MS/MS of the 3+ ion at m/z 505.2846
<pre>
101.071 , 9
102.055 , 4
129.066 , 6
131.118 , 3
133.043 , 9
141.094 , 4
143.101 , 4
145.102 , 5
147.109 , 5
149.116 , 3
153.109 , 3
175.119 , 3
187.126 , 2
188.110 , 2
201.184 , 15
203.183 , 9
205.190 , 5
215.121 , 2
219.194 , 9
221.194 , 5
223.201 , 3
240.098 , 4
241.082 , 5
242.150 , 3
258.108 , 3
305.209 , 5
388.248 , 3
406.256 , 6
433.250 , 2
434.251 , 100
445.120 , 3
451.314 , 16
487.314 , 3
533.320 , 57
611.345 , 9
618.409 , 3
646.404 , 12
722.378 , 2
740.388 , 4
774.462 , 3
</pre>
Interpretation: [iTRAQ8plex]-EVLQEC[Carbamidomethyl]K[iTRAQ8plex]
Reliability: 0.99
Runners-up: none in contention
Formula: C51[13C]14H112N16[15N]2O20S
Monoisotopic mass: 1512.8431 Da
Explained intensity: 71%
Residues whose order the peaks leave open: none
Annotation: 101.071 imm. Q; 102.055 imm. E; 133.043 imm. C(cam); 240.098 QE-H2O internal; 242.150 LQ internal; 258.108 QE internal; 305.209 cleaved tag; 406.256 a1+; 434.251 b1+; 451.314 y1+; 533.320 b2+; 611.345 y2+; 618.409 a3+; 646.404 b3+; 722.378 y3-H2O+; 740.388 y3+; 774.462 b4+

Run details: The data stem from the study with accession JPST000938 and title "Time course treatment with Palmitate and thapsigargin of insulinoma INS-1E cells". The specimen is from Rattus rattus. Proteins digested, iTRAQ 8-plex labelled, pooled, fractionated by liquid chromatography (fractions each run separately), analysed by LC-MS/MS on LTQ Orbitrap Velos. The sample: material: INS-1E insulinoma cells; strain: INS-1E. Digestion of the proteins employed trypsin. Instrument used: LTQ Orbitrap Velos. Fragmentation used: HCD.